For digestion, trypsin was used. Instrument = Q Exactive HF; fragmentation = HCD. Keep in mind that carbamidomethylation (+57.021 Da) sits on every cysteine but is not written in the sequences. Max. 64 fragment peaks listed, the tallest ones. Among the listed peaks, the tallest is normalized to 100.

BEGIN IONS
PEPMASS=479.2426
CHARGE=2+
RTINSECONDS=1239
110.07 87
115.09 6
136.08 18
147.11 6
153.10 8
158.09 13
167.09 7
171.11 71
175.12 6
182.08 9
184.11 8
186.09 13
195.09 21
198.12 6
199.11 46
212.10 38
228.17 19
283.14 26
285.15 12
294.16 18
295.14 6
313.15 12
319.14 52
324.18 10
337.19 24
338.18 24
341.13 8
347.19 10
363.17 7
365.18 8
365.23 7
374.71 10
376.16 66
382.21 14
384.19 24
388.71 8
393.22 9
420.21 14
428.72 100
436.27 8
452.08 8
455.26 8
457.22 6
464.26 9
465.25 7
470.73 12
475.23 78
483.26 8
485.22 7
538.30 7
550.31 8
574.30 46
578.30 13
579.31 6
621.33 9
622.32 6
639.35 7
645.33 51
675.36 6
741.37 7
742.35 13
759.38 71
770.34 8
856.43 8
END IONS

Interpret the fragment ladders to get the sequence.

The 2+ precursor ion, m/z 479.2426, has neutral mass 956.471 Da.

y ladder (C-terminus first), start = water + proton (19.018):
y1 182.08: +163.06 = Y
y2 319.14: +137.06 = H
y3 376.16: +57.02 = G
y4 475.23: +99.07 = V
y5 574.30: +99.07 = V
y6 645.33: +71.03 = A
y7 759.38: +114.05 = N
y8 856.43: +97.05 = P
Mass difference, last y ion to MH+: 101.05 = T

With a proton (1.007) as the starting point, the b ladder from the N-terminus reads:
b2 199.11: +198.10 = a gap consistent with P + T
b3 313.15: +114.04 = N
b4 384.19: +71.04 = A
b5 483.26: +99.07 = V
b? 639.35: +156.09 = a gap consistent with R, or G + V
Taking water and the last b ion from MH+ leaves 300.12 = a gap consistent with H + Y, or N + W

The peptide matched here is TPNAVVGHY; its mass is calculated as 956.472 Da.

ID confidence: almost certain
Explained peaks: 428.72 y(8) 2+ | 110.07 imm. H | 475.23 y(4) | 171.11 a(2) | 759.38 y(7) | 376.16 y(3) | 319.14 y(2) | 645.33 y(6) | 199.11 b(2) | 574.30 y(5) | 212.10 internal PN | 283.14 internal PNA | 384.19 b(4) | 195.09 internal GH | 294.16 internal VGH | 136.08 imm. Y | 420.21 y(8)-NH3 2+ | 382.21 internal PNAV | 158.09 internal NA-CO | 742.35 y(7)-NH3 | 186.09 internal NA | 470.73 prec-NH3 2+ | 285.15 a(3) | 313.15 b(3) | 621.33 b(7)-H2O | 393.22 internal VVGH | 182.08 y(1) | 483.26 b(5) | 856.43 y(8) | 184.11 internal PN-CO | 388.71 b(8) 2+ | 455.26 a(5) | 538.30 internal PNAVVG | 167.09 internal GH-CO | 639.35 b(7) | 622.32 b(7)-NH3 | 457.22 y(4)-H2O | 295.14 b(3)-H2O